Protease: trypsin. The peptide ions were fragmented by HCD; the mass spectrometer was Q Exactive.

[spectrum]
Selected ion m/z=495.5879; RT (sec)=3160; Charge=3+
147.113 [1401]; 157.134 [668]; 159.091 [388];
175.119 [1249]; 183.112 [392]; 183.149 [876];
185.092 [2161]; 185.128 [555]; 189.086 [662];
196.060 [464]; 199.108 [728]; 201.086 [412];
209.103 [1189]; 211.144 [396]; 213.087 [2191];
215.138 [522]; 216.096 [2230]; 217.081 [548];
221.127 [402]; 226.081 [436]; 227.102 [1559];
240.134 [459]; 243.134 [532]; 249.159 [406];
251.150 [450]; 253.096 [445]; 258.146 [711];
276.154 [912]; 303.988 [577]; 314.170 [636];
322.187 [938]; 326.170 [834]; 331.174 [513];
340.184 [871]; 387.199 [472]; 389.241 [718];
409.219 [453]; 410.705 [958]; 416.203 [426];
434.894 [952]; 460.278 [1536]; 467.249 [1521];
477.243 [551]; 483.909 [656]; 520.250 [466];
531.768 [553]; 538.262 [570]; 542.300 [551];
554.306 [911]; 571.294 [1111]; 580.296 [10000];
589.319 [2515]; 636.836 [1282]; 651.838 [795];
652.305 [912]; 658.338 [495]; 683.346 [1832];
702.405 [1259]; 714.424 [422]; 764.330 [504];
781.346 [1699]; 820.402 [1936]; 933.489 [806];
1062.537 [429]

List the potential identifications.
DPLPELHEELHR 0.99

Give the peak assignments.
175.12 → y1+
554.31 → y4+
683.35 → y5+
820.40 → y6+
410.71 → y6++
933.49 → y7+
467.25 → y7++
1062.54 → y8+
531.77 → y8++
580.30 → y9++
387.20 → y9+++
636.84 → y10++
213.09 → b2+
326.17 → b3+
571.29 → y9-H2O++
185.09 → a2+
183.15 → internal PL-CO
199.11 → internal PE-CO
211.14 → internal PL
215.14 → internal EL-CO
227.10 → internal PE
243.13 → internal EL
251.15 → internal LH
340.18 → internal LPE
477.24 → internal PELH